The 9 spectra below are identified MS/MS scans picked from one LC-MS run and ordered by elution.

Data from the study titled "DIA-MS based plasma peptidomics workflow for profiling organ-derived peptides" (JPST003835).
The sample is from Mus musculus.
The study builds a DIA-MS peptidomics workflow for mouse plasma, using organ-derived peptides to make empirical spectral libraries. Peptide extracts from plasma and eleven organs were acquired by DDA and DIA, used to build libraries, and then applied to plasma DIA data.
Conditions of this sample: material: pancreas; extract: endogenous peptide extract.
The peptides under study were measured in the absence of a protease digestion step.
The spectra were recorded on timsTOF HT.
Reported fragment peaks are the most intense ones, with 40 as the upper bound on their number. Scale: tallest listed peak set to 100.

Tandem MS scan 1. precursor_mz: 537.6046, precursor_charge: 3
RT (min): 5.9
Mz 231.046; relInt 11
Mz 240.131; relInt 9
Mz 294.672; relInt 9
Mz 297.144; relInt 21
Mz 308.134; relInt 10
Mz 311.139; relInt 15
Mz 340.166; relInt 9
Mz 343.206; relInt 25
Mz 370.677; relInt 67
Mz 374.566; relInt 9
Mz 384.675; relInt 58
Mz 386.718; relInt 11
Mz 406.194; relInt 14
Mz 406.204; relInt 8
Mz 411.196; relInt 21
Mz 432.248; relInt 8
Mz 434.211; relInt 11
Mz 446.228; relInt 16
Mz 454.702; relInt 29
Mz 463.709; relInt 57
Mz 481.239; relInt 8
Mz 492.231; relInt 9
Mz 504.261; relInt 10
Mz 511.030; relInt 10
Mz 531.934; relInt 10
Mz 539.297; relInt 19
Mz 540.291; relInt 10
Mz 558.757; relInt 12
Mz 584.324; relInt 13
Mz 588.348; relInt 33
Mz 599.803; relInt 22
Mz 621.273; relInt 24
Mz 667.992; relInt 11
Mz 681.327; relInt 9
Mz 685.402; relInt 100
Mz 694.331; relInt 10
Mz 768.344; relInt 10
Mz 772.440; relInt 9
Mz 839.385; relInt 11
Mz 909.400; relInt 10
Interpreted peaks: 294.672 y5 2+ | 308.134 a3 | 311.139 b5 2+ | 343.206 y6 2+ | 384.675 b6 2+ | 386.718 y7 2+ | 411.196 b7-H2O 2+ | 454.702 b8-H2O 2+ | 463.709 b8 2+ | 492.231 b4 | 531.934 p-NH3 3+ | 539.297 int PGQQK | 588.348 y5 | 621.273 b5 | 685.402 y6 | 768.344 b6 | 772.440 y7 | 839.385 b7 | 909.400 b8-NH3
Possible identities:
1) [-17.0265]-QSHREFASPGQQKK | 90%
Precursor error: -2.6 ppm
Share of listed intensity explained: 61%
Bonds covered: 6 of 13
Order not shown by the fragments: Q1-R4, G10-K14

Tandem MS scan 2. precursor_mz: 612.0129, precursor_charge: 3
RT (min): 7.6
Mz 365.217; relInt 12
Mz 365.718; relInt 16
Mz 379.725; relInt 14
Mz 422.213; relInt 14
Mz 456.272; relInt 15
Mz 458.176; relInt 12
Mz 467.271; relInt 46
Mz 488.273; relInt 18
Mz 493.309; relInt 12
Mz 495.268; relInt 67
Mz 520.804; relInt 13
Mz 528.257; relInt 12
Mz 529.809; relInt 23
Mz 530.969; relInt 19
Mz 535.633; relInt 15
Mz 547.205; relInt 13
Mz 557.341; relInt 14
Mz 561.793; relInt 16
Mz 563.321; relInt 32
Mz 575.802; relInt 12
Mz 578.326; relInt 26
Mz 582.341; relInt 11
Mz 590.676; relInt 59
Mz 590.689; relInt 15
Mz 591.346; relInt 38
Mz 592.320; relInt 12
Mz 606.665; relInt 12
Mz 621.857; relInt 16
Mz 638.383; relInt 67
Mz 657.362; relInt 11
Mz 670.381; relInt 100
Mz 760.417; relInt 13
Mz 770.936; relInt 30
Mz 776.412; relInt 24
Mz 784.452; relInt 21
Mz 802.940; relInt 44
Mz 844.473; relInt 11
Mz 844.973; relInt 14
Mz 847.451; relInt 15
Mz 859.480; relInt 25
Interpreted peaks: 365.217 int PPAV | 456.272 y9-CH4SO 2+ | 467.271 a5 | 488.273 y9 2+ | 495.268 b5 | 520.804 b11-H2O 2+ | 529.809 b11 2+ | 535.633 y16 3+ | 578.326 b13-NH3 2+ | 590.676 p-CH4SO 3+ | 592.320 b6 | 621.857 y12 2+ | 638.383 y13-CH4SO 2+ | 670.381 y13 2+ | 760.417 b8 | 770.936 y16-CH4SO 2+ | 776.412 y7 | 802.940 y16 2+ | 844.473 b17 2+ | 844.973 b17 2+ isotope | 847.451 y8 | 859.480 b9
Possible identities:
1) TKAGHPPAVKAGGM[+15.9949]RIVQ | 90%
Precursor error: +6.8 ppm
Share of listed intensity explained: 69%
Bonds covered: 8 of 17
Order not shown by the fragments: T1-K2, A3-H5, P7-A8, G12-V17

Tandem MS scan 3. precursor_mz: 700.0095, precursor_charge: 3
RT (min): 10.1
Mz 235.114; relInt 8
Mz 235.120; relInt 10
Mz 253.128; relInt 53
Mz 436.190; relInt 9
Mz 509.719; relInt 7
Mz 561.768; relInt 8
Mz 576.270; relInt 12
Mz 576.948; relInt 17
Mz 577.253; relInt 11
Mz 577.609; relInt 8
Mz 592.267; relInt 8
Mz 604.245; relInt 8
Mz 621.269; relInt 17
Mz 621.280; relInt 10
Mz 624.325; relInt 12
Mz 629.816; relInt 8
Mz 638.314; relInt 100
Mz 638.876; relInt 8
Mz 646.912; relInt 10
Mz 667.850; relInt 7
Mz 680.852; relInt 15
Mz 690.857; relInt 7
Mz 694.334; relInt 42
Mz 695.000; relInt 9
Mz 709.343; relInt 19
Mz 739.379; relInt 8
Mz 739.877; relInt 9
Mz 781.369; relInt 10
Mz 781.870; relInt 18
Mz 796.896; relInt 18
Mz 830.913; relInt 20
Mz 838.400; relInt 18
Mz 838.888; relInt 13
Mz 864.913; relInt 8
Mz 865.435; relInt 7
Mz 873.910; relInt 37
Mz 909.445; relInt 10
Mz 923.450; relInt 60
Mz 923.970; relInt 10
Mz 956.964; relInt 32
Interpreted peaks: 235.120 y2-H2O | 253.128 y2 | 436.190 int PSHN | 604.245 b6-NH3 | 621.269 b6 | 638.314 y12-H2O 2+ | 680.852 b13 2+ | 690.857 y13 2+ | 694.334 p-NH3 3+ | 709.343 b14 2+ | 739.379 y14 2+ | 739.877 y14 2+ isotope | 838.400 b16 2+ | 864.913 y16 2+ | 873.910 b17 2+ | 923.450 b18 2+ | 956.964 y18 2+
Possible identities:
1) GQPSHNPSSRVVNGEEAVPH | 90%
Precursor error: +3.8 ppm
Share of listed intensity explained: 64%
Bonds covered: 9 of 19
Order not shown by the fragments: G1-Q2, P3-S4, H5-N6, S8-N13, P19-H20

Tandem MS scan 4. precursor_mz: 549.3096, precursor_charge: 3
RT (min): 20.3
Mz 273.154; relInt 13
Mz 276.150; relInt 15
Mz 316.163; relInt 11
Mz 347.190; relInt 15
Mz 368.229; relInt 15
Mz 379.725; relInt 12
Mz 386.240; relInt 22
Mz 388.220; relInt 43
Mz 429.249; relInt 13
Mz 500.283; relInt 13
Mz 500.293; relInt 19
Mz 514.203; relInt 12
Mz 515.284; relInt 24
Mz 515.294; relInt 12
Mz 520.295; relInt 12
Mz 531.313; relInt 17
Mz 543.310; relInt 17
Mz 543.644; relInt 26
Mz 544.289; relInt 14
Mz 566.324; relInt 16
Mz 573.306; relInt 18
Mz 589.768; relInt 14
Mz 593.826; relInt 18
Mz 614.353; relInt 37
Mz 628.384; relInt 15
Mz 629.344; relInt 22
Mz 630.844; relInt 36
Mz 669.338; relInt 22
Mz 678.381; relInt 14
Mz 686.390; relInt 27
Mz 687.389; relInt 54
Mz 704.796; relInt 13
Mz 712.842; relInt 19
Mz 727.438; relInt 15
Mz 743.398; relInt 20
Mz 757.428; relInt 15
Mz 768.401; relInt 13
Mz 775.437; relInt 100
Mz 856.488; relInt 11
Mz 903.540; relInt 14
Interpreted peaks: 273.154 b3 | 276.150 y2 | 316.163 int PFA | 347.190 y3 | 368.229 b4-H2O | 386.240 b4 | 388.220 y7 2+ | 429.249 int PFAI | 500.283 int PFAIA | 515.284 b5 | 531.313 y5 | 543.310 p-H2O 3+ | 543.644 p-NH3 3+ | 566.324 y10 2+ | 593.826 b11 2+ | 614.353 b6 | 628.384 int PFAIAK | 630.844 y11 2+ | 678.381 y6 | 687.389 y12 2+ | 743.398 b7 | 757.428 y7-H2O | 775.437 y7 | 903.540 y8
Possible identities:
1) SGKIEVEKPFAIAKE | 99%
Precursor error: -1.0 ppm
Share of listed intensity explained: 70%
Bonds covered: 11 of 14
Order not shown by the fragments: S1-K3, K14-E15

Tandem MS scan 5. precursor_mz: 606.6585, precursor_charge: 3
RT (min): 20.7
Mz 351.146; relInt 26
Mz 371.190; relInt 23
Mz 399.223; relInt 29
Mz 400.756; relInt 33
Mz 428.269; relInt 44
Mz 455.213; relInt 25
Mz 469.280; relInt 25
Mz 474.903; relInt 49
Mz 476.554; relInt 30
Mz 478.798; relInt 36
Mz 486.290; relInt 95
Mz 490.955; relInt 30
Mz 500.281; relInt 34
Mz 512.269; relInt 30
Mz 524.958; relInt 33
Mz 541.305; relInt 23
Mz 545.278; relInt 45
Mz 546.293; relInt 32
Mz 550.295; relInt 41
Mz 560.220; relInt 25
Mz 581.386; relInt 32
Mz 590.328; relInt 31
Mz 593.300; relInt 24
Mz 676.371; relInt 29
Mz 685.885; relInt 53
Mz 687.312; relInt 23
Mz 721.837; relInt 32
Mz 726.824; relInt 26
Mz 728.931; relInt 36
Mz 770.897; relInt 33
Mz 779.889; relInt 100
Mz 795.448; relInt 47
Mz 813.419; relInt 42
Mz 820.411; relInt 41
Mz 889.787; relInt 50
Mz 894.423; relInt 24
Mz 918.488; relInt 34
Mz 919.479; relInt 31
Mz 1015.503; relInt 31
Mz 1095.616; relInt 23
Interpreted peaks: 500.281 b9 2+ | 545.278 b5 | 685.885 y12 2+ | 770.897 b14-H2O 2+ | 779.889 b14 2+ | 918.488 y8 | 1095.616 b10-NH3
Possible identities:
1) STMKPVQKVLEDSDLK | 90%
Precursor error: -3.7 ppm
Share of listed intensity explained: 22%
Bonds covered: 5 of 15
Order not shown by the fragments: S1-K4, V6-K8, L10-D14, L15-K16

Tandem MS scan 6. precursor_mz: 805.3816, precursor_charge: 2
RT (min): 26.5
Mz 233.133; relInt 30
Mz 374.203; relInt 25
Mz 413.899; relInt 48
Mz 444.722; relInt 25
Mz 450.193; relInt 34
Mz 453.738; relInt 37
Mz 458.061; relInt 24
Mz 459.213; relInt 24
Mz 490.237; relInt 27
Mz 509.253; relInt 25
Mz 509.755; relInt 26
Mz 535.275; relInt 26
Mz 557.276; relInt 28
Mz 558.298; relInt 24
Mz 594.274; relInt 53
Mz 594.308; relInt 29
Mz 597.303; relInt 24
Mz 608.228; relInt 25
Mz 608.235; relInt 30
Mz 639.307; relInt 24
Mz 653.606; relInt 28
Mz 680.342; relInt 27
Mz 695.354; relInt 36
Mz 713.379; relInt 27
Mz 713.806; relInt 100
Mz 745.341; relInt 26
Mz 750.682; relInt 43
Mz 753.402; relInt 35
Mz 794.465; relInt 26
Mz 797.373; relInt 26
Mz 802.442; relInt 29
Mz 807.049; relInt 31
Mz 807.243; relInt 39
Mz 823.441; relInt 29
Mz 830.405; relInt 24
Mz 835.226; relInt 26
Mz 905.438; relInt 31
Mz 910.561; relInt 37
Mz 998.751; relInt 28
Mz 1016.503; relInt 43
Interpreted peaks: 444.722 b10 2+ | 557.276 b12 2+ | 594.274 y5 | 695.354 b14 2+ | 1016.503 b11
Possible identities:
1) RVGDGAGGAFQPYLDS | 90%
Precursor error: -2.8 ppm
Share of listed intensity explained: 14%
Bonds covered: 4 of 15
Order not shown by the fragments: R1-F10, Y13-L14, D15-S16

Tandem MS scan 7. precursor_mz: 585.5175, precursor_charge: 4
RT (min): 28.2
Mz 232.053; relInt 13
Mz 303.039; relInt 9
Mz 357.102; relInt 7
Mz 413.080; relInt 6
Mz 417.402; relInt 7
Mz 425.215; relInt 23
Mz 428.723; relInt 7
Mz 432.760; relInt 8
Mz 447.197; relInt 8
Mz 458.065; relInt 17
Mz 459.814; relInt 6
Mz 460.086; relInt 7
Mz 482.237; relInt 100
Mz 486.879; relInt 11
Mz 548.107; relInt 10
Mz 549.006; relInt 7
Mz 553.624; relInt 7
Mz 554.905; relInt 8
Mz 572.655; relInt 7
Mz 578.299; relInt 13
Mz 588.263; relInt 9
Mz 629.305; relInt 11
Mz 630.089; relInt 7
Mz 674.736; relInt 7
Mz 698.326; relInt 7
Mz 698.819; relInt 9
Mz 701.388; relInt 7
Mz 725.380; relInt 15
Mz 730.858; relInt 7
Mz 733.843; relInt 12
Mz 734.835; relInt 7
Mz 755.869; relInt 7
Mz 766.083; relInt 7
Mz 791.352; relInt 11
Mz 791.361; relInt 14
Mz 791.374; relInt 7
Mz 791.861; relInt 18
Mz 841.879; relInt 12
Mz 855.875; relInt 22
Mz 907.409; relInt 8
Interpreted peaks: 425.215 y3 | 482.237 y4 | 629.305 y5 | 698.326 b11 2+ | 733.843 b12 2+ | 791.361 b13 2+ | 791.861 b13 2+ isotope | 855.875 b14 2+
Possible identities:
1) LWRYGDFRADDADEFGYSR | 90%
Precursor error: +0.3 ppm
Share of listed intensity explained: 43%
Bonds covered: 6 of 18
Order not shown by the fragments: L1-D11, Y17-R19

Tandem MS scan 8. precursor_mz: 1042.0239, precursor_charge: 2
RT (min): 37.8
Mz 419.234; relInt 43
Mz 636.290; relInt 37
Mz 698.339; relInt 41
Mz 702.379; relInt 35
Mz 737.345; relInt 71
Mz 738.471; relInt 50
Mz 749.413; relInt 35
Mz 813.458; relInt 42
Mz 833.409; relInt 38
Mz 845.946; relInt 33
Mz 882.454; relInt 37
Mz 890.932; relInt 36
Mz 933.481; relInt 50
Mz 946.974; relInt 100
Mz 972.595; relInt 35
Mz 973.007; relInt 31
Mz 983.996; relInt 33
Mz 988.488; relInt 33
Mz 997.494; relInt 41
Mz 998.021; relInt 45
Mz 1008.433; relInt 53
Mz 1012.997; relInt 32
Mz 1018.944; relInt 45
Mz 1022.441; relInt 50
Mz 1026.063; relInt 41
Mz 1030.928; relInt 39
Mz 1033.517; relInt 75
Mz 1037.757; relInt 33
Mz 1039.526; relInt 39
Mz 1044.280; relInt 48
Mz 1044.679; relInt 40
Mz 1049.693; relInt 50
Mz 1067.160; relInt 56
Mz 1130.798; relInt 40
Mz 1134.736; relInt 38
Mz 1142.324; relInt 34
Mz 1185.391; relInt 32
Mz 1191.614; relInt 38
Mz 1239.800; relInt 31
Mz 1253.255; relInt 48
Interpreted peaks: 636.290 b6 | 702.379 y9 | 737.345 b7 | 833.409 b19 2+ | 946.974 b22 2+ | 988.488 b23-H2O 2+ | 997.494 b23 2+ | 1033.517 p-NH3 2+
Possible identities:
1) FRGSMGTGVGLGGFGGAGVGGITA | 90%
Precursor error: +0.8 ppm
Share of listed intensity explained: 25%
Bonds covered: 6 of 23
Order not shown by the fragments: F1-G6, G8-G15, G16-V19, G20-I22

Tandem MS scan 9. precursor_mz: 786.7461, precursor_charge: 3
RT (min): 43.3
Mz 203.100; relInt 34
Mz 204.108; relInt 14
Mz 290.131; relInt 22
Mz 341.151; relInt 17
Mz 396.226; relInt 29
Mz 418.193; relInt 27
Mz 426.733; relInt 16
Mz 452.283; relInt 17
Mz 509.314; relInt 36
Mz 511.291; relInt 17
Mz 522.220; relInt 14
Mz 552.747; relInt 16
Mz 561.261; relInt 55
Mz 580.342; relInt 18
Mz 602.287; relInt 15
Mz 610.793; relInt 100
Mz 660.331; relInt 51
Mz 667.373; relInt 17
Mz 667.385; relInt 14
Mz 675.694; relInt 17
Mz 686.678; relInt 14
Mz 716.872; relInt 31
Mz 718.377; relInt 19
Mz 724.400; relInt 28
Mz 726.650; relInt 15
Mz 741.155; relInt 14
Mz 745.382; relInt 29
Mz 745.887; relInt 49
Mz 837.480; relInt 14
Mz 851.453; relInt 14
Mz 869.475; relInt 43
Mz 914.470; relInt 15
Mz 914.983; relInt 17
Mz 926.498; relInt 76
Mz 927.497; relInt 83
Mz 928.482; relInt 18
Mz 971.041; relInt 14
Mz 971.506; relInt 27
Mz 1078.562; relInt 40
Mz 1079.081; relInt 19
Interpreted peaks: 203.100 y2 | 290.131 y3 | 341.151 b4-H2O | 396.226 int GPIQ | 418.193 y4 | 522.220 b5 | 552.747 b10-NH3 2+ | 561.261 b10 2+ | 580.342 int PIQLQ | 602.287 b11-NH3 2+ | 610.793 b11 2+ | 660.331 b12 2+ | 667.373 int PIQLQS | 716.872 b13 2+ | 745.382 b14 2+ | 745.887 b14 2+ isotope | 851.453 y8-H2O | 869.475 y8 | 914.470 b17 2+ | 926.498 y9 | 927.497 y9 isotope | 1078.562 b20 2+
Possible identities:
1) DVGSYQEKVDVVLGPIQLQSPS | 90%
Precursor error: +2.1 ppm
Share of listed intensity explained: 71%
Bonds covered: 10 of 21
Order not shown by the fragments: D1-Y5, Q6-D10, P15-Q17, P21-S22